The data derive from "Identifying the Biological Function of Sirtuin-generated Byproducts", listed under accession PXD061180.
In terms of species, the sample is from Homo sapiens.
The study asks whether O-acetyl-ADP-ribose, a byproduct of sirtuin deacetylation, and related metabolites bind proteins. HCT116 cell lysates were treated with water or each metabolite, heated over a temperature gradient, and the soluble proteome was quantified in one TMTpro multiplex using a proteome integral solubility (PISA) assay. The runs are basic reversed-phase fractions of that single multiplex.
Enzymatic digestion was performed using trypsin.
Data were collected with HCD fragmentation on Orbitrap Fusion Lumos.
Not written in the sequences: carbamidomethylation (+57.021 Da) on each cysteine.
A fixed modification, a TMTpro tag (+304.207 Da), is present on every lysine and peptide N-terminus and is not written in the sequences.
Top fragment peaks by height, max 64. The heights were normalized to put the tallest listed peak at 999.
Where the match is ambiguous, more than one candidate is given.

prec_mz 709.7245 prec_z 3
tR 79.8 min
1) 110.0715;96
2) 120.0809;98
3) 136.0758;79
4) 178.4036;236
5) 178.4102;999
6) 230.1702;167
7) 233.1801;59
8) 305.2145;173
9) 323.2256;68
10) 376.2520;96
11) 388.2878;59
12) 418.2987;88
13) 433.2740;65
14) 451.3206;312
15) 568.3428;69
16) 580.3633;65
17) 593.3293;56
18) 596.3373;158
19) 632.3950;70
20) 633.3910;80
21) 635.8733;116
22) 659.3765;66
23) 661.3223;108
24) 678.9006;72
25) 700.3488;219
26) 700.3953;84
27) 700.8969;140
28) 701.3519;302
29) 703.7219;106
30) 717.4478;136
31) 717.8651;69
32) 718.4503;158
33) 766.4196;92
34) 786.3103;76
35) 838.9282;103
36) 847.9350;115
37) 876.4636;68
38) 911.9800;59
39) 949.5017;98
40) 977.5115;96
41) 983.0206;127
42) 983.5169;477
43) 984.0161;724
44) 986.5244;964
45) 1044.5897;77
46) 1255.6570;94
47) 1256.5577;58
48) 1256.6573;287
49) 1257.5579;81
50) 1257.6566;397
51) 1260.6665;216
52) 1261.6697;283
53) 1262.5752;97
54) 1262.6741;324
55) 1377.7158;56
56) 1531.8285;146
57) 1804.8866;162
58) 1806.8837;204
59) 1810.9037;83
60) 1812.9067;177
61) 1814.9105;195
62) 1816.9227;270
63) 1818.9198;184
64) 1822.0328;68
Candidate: AGYPQYVSEILEK with a sodium ion in place of a proton (+21.982 Da) (unlocalised)
Confidence in the match: tentative
Peak assignments:
1) 110.0715;96 = ?
2) 120.0809;98 = ?
3) 136.0758;79 = imm. Y
4) 178.4036;236 = ?
5) 178.4102;999 = ?
6) 230.1702;167 = ?
7) 233.1801;59 = ?
8) 305.2145;173 = cleaved tag
9) 323.2256;68 = ?
10) 376.2520;96 = b1
11) 388.2878;59 = ?
12) 418.2987;88 = ?
13) 433.2740;65 = b2
14) 451.3206;312 = y1
15) 568.3428;69 = a3
16) 580.3633;65 = y2
17) 593.3293;56 = ?
18) 596.3373;158 = b3
19) 632.3950;70 = ?
20) 633.3910;80 = ?
21) 635.8733;116 = ?
22) 659.3765;66 = ?
23) 661.3223;108 = ?
24) 678.9006;72 = ?
25) 700.3488;219 = ?
26) 700.3953;84 = ?
27) 700.8969;140 = ?
28) 701.3519;302 = ?
29) 703.7219;106 = parent-18(3+)
30) 717.4478;136 = ?
31) 717.8651;69 = ?
32) 718.4503;158 = ?
33) 766.4196;92 = y10(2+)
34) 786.3103;76 = ?
35) 838.9282;103 = ?
36) 847.9350;115 = ?
37) 876.4636;68 = y12(2+)
38) 911.9800;59 = ?
39) 949.5017;98 = ?
40) 977.5115;96 = ?
41) 983.0206;127 = ?
42) 983.5169;477 = ?
43) 984.0161;724 = ?
44) 986.5244;964 = ?
45) 1044.5897;77 = y6
46) 1255.6570;94 = ?
47) 1256.5577;58 = ?
48) 1256.6573;287 = ?
49) 1257.5579;81 = ?
50) 1257.6566;397 = ?
51) 1260.6665;216 = ?
52) 1261.6697;283 = ?
53) 1262.5752;97 = ?
54) 1262.6741;324 = ?
55) 1377.7158;56 = ?
56) 1531.8285;146 = y10
57) 1804.8866;162 = ?
58) 1806.8837;204 = ?
59) 1810.9037;83 = ?
60) 1812.9067;177 = ?
61) 1814.9105;195 = ?
62) 1816.9227;270 = ?
63) 1818.9198;184 = ?
64) 1822.0328;68 = ?